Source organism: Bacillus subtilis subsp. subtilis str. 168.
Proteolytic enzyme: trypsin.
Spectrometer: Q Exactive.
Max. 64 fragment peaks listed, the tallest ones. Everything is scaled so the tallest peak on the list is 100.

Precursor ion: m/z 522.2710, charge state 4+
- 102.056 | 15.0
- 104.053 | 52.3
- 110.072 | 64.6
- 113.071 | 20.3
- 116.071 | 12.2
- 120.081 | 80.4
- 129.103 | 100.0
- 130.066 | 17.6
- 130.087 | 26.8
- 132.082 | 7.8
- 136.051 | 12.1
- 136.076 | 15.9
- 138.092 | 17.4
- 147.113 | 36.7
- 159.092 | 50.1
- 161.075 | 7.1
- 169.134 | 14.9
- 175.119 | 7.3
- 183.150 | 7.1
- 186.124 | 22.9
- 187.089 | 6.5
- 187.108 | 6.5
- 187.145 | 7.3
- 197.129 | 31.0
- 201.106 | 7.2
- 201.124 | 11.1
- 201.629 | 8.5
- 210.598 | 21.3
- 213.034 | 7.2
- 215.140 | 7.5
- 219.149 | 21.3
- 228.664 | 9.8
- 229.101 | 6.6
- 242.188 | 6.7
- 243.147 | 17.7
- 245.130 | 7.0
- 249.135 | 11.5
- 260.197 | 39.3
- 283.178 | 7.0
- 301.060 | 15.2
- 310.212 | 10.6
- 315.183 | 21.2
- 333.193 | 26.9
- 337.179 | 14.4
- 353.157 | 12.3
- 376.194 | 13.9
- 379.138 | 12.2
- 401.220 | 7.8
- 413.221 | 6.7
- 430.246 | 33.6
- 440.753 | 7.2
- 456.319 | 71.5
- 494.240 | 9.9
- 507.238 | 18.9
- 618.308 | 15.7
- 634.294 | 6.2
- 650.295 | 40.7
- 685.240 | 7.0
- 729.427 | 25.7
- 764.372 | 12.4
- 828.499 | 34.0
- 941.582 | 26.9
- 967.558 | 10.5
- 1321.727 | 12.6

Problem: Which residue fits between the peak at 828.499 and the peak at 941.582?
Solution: The spacing comes out at 113.083. That corresponds to leucine or isoleucine (L/I), residue mass 113.084.

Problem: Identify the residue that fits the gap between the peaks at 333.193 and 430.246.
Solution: Measured gap 97.053 versus residue mass 97.053: a match to proline (P).

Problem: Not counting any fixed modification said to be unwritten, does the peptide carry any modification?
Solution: Yes, namely oxidation on M7.

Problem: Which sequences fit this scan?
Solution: GKFPMGM(ox)GGEHLVSWPVIK
Match probability: 0.85
Also possible: GKFPM(ox)GMGGEHLVSWPVIK, probability 0.15
The peaks do not settle the modification site.

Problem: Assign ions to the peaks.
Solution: immonium E = 102.06 | immonium M = 104.05 | immonium H = 110.07 | immonium F = 120.08 | y1-H2O = 129.10 | y1-NH3 = 130.09 | y1 = 147.11 | immonium W = 159.09 | internal PV-CO = 169.13 | b2 = 186.12 | internal VS = 187.11 | internal PV = 197.13 | internal PM-CO = 201.11 | y4^2 = 228.66 | internal PM = 229.10 | y2-H2O = 242.19 | internal FP = 245.13 | y2 = 260.20 | internal PVI = 310.21 | b3-H2O = 315.18 | b3 = 333.19 | b4-NH3 = 413.22 | b4 = 430.25 | y4 = 456.32 | b6 = 618.31 | y6 = 729.43 | y7 = 828.50 | y8 = 941.58 | y12 = 1321.73